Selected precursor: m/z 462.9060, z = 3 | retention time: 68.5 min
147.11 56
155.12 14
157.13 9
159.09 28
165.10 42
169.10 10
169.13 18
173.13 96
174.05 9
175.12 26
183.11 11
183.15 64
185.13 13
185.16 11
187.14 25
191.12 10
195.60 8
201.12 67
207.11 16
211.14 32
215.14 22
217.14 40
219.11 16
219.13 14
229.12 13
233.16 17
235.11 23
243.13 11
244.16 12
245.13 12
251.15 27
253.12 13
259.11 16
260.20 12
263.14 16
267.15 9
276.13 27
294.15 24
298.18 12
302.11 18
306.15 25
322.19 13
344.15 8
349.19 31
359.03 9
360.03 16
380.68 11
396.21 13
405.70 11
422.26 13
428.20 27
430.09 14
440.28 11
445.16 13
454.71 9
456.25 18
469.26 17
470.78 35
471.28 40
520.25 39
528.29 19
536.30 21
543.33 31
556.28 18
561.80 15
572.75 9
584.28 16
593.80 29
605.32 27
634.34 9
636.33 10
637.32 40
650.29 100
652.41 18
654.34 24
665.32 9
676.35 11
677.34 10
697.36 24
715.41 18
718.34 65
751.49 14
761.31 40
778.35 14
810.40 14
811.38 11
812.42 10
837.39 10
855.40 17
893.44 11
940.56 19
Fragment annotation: a2 173.13, b2 201.12, y6 718.34, y1 147.11, y11^2 637.32, y4 520.25, y10^2 593.80, y7^2 428.20, y2-18 276.13, y11-64^2 605.32, int SFA 306.15, y2 294.15, y6-64 654.34, y7 855.40, int FALH 469.26, y10-64^2 561.80, y7-64^2 396.21, int ALH 322.19, b2-18 183.11, y7-18 837.39
Leading candidate: LSFALHPTPEM[+15.9949]K
How sure: near certain, 99%
Modifications: oxidation on M11
Monoisotopic mass: 1385.7013 Da
Error: -3.7 ppm
Intensity explained: 33%
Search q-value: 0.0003
Observed mass: 1385.696 Da
Stretches of unproven order: F3-L5, P7-T8, P9-E10

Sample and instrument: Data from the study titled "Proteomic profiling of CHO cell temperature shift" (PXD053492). Species: Cricetulus griseus. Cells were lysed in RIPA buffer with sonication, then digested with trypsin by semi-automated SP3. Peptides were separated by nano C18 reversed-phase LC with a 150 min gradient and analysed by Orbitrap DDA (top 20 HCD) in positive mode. Protein cleavage by trypsin. Note that the data were acquired on Orbitrap Eclipse with HCD fragmentation.